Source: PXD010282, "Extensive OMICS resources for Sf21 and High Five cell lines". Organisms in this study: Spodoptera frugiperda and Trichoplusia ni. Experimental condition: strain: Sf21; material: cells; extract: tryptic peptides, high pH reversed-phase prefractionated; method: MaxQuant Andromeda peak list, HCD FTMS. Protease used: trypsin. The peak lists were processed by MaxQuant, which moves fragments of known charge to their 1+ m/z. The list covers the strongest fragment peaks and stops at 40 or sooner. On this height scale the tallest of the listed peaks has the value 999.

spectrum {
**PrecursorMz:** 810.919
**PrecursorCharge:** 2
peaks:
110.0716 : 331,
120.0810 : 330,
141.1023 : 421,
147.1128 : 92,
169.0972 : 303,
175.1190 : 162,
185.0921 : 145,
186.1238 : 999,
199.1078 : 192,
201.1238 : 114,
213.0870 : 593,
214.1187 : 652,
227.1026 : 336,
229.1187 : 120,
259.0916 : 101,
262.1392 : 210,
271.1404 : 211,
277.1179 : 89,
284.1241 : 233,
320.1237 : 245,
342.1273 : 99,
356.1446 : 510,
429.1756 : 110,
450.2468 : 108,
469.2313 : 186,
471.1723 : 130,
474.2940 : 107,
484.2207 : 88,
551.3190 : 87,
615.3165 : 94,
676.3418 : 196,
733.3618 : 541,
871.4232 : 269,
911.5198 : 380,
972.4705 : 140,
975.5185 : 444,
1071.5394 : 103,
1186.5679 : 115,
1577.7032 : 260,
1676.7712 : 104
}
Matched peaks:
120.0810 immonium F
147.1128 y1
186.1238 a2
214.1187 b2
262.1392 y2
271.1404 b3
320.1237 GFD internal
474.2940 y4
615.3165 PM[+15.9949]GTVL internal
911.5198 y9-CH4SO
975.5185 y9
Rank 1: NVGFDIPM[+15.9949]GTVLVDK (prob. 0.90)
Chemical formula: C72H117N17O23S; Calculated monoisotopic mass: 1619.8229 Da; Explained intensity: 38%; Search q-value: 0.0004; Neutral mass: 1619.823 Da; Stretches of unproven order: N1-V2, F4-I6, P7-V11, L12-V13